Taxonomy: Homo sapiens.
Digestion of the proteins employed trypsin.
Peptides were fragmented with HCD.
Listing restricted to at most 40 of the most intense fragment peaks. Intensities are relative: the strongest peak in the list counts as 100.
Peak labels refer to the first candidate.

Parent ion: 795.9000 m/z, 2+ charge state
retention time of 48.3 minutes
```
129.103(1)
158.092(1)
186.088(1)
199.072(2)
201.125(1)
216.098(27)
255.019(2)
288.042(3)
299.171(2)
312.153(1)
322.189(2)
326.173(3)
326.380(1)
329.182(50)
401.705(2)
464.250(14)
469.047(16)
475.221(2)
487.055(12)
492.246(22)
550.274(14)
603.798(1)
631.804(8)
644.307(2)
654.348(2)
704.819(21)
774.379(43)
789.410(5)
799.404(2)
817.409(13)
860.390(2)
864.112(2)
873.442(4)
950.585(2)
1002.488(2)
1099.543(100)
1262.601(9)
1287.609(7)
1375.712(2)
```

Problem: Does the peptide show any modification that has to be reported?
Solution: No.

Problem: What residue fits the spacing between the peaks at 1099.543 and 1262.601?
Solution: Observed difference: 163.058. Matching residue: tyrosine (Y). Residue mass: 163.063.

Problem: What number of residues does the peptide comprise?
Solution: Its length is 13 residues.

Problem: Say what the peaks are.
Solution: y2 (322.189) | y6 (774.379) | y7 (873.442) | y8 (1002.488) | y9 (1099.543) | y9++ (550.274) | y10 (1262.601) | y10++ (631.804) | b2 (216.098) | b3 (329.182) | b4 (492.246) | b7 (817.409) | y1-NH3 (158.092) | b2-NH3 (199.072) | b3-NH3 (312.153) | b4-NH3 (475.221) | b7-H2O (799.404) | a4 (464.250) | a7 (789.410) | int PEV (326.173)

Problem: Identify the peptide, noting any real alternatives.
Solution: SQLYPEVPPEEFR
P(correct): 0.90

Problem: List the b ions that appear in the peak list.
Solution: b2, b3, b4 and b7.

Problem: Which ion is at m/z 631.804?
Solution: You are looking at y10++ at m/z 631.804, which corresponds to the last 10 residues (YPEVPPEEFR), charge 2+.

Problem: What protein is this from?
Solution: COMM domain-containing protein 1 (COMMD1, Q8N668), residues 37 to 49.

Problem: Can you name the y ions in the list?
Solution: y2, y6, y7, y8, y9 and y10.